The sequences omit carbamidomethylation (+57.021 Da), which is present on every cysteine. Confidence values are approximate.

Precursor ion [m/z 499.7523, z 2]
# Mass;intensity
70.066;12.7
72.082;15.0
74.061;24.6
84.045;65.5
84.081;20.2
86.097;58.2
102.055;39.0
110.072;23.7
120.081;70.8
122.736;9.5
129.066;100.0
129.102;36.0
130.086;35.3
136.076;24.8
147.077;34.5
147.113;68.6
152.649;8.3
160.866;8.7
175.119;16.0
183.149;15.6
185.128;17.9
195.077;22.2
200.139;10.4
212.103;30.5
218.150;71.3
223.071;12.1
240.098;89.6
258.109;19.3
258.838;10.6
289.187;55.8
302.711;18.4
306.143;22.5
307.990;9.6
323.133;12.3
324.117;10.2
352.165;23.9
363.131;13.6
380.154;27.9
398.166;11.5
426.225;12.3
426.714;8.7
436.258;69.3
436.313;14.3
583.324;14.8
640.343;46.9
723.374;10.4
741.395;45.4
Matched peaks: y1 +K 147.11 | y2 +A 218.15 | y3 +A 289.19 | y4 +F 436.26 | y5 +F 583.32 | y6 +G 640.34 | y7 +T 741.40 | b2 +EQ 258.11 | y1-H2O 129.10 | y1-NH3 130.09 | y2-H2O 200.14 | y8-H2O(2+) 426.23 | y8-NH3(2+) 426.71 | b2-H2O 240.10 | b4-H2O 398.17 | a1 102.06 | int(TGF) 306.14 | int(GFF) 352.17 | immonium T 74.06 | immonium E-H2O 84.05 | immonium K-NH3 84.08 | immonium F 120.08
Hits:
- EQTGFFAAK | 99%
Formula: C46H67N11O14; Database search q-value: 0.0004; Source protein: Profilin-2 (pfn-2, Q20025); Organism: Caenorhabditis elegans; Order taken from the database: E1-Q2

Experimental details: Species listed for the study: Caenorhabditis elegans and Homo sapiens. Proteins were cut into peptides with trypsin. The instrument in this experiment was Q Exactive HF; ions were fragmented by HCD.